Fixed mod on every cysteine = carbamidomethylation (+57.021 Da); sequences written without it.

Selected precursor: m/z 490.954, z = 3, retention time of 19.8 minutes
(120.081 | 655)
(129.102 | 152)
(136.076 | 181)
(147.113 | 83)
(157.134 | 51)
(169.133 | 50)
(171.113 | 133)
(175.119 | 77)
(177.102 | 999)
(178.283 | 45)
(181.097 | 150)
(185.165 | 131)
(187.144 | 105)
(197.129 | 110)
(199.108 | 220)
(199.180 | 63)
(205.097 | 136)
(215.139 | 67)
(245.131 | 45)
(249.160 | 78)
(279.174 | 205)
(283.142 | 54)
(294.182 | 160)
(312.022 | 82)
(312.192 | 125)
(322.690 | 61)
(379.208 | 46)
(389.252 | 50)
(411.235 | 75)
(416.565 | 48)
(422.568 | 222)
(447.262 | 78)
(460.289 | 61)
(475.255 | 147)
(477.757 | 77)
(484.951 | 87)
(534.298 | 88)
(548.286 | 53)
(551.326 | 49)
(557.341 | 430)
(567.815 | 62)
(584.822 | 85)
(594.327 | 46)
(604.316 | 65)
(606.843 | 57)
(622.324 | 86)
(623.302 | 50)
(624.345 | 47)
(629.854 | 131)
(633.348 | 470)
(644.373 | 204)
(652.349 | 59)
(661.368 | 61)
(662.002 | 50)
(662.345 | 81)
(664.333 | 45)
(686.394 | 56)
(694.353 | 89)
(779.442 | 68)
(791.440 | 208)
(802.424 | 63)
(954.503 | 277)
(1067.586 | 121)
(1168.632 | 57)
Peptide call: QIQLAQKLEIMR (high)
Mods: none; Chemical formula: C64H115N19O18S; Calculated mass: 1469.8388 Da; Intensity explained: 5%; Bonds covered: 4 of 11; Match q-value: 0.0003; From protein: Hepatocyte growth factor-regulated tyrosine kinase substrate (Hgs, Q99LI8); Protein positions: 505-516; Precursor neutral mass: 1469.840 Da; Residues the ladder does not order: Q1-Q3, L4-K7, E9-M11
What each peak is:
(120.081 | 655) unassigned
(129.102 | 152) unassigned
(136.076 | 181) unassigned
(147.113 | 83) unassigned
(157.134 | 51) unassigned
(169.133 | 50) unassigned
(171.113 | 133) unassigned
(175.119 | 77) y1
(177.102 | 999) unassigned
(178.283 | 45) unassigned
(181.097 | 150) unassigned
(185.165 | 131) unassigned
(187.144 | 105) unassigned
(197.129 | 110) unassigned
(199.108 | 220) unassigned
(199.180 | 63) unassigned
(205.097 | 136) unassigned
(215.139 | 67) unassigned
(245.131 | 45) unassigned
(249.160 | 78) unassigned
(279.174 | 205) unassigned
(283.142 | 54) unassigned
(294.182 | 160) unassigned
(312.022 | 82) unassigned
(312.192 | 125) unassigned
(322.690 | 61) unassigned
(379.208 | 46) unassigned
(389.252 | 50) unassigned
(411.235 | 75) unassigned
(416.565 | 48) unassigned
(422.568 | 222) unassigned
(447.262 | 78) unassigned
(460.289 | 61) unassigned
(475.255 | 147) unassigned
(477.757 | 77) unassigned
(484.951 | 87) prec-H2O^3+
(534.298 | 88) unassigned
(548.286 | 53) y4
(551.326 | 49) y9^2+
(557.341 | 430) unassigned
(567.815 | 62) unassigned
(584.822 | 85) unassigned
(594.327 | 46) unassigned
(604.316 | 65) unassigned
(606.843 | 57) y10-NH3^2+
(622.324 | 86) unassigned
(623.302 | 50) unassigned
(624.345 | 47) unassigned
(629.854 | 131) unassigned
(633.348 | 470) unassigned
(644.373 | 204) unassigned
(652.349 | 59) unassigned
(661.368 | 61) y5
(662.002 | 50) unassigned
(662.345 | 81) unassigned
(664.333 | 45) unassigned
(686.394 | 56) unassigned
(694.353 | 89) unassigned
(779.442 | 68) unassigned
(791.440 | 208) unassigned
(802.424 | 63) unassigned
(954.503 | 277) unassigned
(1067.586 | 121) unassigned
(1168.632 | 57) unassigned
Apparently also in the isolation window: GFPTIYFSPANKK (3+, m/z 490.60): 147.113 y1, 205.097 b2, 389.252 y3, 460.289 y4, 557.341 y5, 644.373 y6, 791.440 y7, 954.503 y8, 1067.586 y9, 1168.632 y10

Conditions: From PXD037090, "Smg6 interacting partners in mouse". This sample is of Mus musculus origin. Sample conditions: material: chromatoid body from testis; genotype: control (Smg6 floxed, Ngn3-Cre negative); extract: DDX4 immunoprecipitation (chromatoid body isolation). For digestion, trypsin was used. Fragment spectra were generated by HCD and measured on LTQ Orbitrap Elite.